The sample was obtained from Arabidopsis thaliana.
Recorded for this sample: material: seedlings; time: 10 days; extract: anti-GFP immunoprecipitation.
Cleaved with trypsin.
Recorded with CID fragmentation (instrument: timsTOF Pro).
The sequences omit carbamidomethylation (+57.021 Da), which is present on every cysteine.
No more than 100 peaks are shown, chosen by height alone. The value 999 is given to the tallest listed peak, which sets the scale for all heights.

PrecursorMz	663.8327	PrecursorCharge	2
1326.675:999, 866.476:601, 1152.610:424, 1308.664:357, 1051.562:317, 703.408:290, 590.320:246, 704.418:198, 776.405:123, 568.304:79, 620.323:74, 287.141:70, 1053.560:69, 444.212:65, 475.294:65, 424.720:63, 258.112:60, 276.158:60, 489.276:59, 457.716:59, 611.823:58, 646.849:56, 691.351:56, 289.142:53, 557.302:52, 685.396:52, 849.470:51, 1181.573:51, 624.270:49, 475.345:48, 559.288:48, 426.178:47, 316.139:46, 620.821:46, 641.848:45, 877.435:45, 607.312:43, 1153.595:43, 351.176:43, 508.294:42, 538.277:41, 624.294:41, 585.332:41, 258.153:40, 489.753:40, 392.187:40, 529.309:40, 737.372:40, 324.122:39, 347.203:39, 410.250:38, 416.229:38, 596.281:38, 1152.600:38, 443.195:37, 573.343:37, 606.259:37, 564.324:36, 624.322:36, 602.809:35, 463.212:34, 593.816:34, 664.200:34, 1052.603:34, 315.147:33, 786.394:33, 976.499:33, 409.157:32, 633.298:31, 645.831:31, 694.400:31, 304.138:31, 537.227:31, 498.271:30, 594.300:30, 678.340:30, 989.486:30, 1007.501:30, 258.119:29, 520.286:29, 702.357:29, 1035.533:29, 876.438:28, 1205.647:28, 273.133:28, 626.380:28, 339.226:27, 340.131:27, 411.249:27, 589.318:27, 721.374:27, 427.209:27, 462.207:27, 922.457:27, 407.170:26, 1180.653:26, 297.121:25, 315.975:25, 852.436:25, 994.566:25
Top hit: SSTGQYLDKAEK - 0.99
Chemical formula: C56H91N15O22 | Matched intensity: 46% | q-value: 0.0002 | Observed mass: 1325.651 Da
Peak identities: 1326.68 = precursor, 866.48 = y7, 1051.56 = y9, 703.41 = y6, 590.32 = y5, 620.32 = y11^2, 287.14 = TGQ internal, 444.21 = DKAE internal, 475.29 = y4, 258.11 = b3-H2O, 276.16 = y2, 685.40 = y6-H2O, 624.27 = b6, 620.82 = y11^2+i, 1153.60 = y10+i, 258.15 = y2-H2O, 392.19 = YLD internal, 347.20 = y3, 1152.60 = y10, 443.20 = b5-H2O, 606.26 = b6-H2O, 520.29 = YLDK internal